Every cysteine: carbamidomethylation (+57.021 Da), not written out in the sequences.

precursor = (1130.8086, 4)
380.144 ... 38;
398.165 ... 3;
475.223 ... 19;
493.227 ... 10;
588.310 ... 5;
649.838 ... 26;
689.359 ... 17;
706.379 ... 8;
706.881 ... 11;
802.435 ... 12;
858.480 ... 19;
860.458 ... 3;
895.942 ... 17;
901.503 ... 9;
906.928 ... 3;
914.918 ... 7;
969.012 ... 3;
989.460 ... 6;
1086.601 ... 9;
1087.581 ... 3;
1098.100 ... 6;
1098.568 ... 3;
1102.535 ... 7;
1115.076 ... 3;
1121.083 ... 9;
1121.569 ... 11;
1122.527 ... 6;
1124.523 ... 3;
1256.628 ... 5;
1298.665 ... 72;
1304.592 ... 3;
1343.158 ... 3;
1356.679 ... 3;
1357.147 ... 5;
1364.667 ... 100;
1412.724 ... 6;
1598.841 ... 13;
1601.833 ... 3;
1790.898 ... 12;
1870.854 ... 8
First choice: [Acetyl]-KLCYVALDFEQEMATVASSSSLEKSYELPDGQVITIGNER
Estimated confidence: 0.55
Alternatives: another sequence or form (0.45)
Observed mass: 4519.205 Da
Matched peaks: 475.223 y4, 588.310 y5, 689.359 y6, 802.435 y7, 901.503 y8, 1086.601 y10, 1298.665 y12, 649.838 y12++, 706.379 y13++, 1790.898 y16, 895.942 y16++, 1357.147 b24-NH3++, 380.144 int SYE, 398.165 int PDGQ, 493.227 int SYEL, 706.881 y13++ iso1

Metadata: The biological material was derived from Homo sapiens. Experimental condition: material: colon mucosal biopsy (sigmoid colon); clinical group: healthy; treatment: formalin-fixed paraffin-embedded; time: 30 min at room temperature before stabilization; method: label-free nanoLC-MS/MS, Q Exactive Plus, positive HCD. Ions fragmented via HCD.